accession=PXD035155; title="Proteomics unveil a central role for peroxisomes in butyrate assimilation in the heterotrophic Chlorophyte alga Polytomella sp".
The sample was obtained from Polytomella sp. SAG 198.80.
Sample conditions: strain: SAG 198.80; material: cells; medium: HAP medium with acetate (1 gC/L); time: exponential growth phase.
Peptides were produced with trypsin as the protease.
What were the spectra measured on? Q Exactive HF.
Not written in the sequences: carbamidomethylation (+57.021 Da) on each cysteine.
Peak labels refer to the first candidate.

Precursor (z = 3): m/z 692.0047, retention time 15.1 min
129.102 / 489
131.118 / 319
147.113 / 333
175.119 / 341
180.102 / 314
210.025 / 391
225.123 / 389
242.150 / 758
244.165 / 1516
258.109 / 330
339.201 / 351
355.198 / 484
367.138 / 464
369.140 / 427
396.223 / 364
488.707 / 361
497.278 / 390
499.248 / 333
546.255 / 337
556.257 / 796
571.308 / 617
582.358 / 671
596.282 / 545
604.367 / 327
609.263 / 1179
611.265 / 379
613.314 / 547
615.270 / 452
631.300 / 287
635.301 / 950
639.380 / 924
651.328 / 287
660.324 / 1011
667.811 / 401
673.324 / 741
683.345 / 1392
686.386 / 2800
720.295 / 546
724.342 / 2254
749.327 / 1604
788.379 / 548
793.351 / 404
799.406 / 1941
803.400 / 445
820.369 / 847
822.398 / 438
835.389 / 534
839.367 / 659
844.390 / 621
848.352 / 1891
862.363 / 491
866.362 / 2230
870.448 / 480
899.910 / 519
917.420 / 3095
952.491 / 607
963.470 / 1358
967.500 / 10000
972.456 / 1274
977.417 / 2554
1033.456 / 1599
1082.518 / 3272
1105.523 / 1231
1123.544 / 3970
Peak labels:
- 129.10: y1-H2O
- 147.11: y1
- 225.12: b2-NH3
- 242.15: b2
- 244.17: y2
- 339.20: internal PLQ
- 355.20: y3-NH3
- 396.22: internal GPLQ
- 499.25: b4
- 582.36: y5
- 596.28: internal PACGPL
- 639.38: y6
- 724.34: b6-NH3
- 788.38: y14²⁺
- 799.41: y7
- 870.45: y8
- 967.50: y9
- 972.46: y17-NH3²⁺
- 1082.52: y10
Top candidate: IQEQLENHDPACGPLQPK
Posterior probability: 99%
Competing matches: -
Mods: only the fixed ones; Mass error: -1.3 ppm; Bonds covered: 10 of 17; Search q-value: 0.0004; Protein: Uncharacterized protein (PPAR00522_LOCUS21968, A0A7S0VWS2); Observed mass: 2072.992 Da; Stretches of unproven order: I1-Q2, E3-Q4, L5-H8, P14-Q16